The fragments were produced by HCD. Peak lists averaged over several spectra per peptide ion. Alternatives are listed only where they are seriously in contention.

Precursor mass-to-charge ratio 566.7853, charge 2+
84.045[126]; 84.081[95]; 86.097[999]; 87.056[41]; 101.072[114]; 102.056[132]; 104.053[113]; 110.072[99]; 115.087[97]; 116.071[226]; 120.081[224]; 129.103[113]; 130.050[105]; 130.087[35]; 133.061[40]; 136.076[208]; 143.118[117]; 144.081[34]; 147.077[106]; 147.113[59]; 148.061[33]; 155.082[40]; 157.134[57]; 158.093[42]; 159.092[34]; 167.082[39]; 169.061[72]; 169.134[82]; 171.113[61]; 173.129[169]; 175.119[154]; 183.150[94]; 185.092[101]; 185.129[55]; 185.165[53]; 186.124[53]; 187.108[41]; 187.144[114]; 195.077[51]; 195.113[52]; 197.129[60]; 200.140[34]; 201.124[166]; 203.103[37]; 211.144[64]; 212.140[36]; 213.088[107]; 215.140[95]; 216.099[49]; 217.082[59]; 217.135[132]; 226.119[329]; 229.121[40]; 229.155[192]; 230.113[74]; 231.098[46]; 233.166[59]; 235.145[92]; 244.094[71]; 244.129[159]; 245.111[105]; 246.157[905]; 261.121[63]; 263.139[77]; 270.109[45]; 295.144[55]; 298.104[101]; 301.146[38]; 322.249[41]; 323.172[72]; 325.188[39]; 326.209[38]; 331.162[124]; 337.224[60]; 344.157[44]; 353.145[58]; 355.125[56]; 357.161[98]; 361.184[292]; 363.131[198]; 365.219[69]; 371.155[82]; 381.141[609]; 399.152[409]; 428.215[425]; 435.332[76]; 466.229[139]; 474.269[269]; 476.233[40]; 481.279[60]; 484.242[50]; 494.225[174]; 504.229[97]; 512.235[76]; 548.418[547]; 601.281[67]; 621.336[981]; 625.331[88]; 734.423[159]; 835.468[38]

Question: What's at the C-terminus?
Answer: Arginine (R)

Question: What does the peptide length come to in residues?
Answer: It has 10 residues.

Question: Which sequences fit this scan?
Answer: Q(pyro)GETLFIDAR 99%

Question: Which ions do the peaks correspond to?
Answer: a1 at 84.045; immonium L/I at 86.097; immonium E at 102.056; immonium F at 120.081; y1-NH3 at 158.093; b2 at 169.061; y1 at 175.119; int(TL-CO) at 187.144; int(TL-H2O) at 197.129; int(ID-CO) at 201.124; int(ET-CO) at 203.103; int(ET-H2O) at 213.088; int(TL) at 215.140; int(ID) at 229.121; int(ET) at 231.098; y2 at 246.157; a3 at 270.109; b3 at 298.104; y3-NH3 at 344.157; y3 at 361.184; a4 at 371.155; b4-H2O at 381.141; b4 at 399.152; y4 at 474.269; a5 at 484.242; b5-H2O at 494.225; b5 at 512.235; y5 at 621.336; y6 at 734.423; y7 at 835.468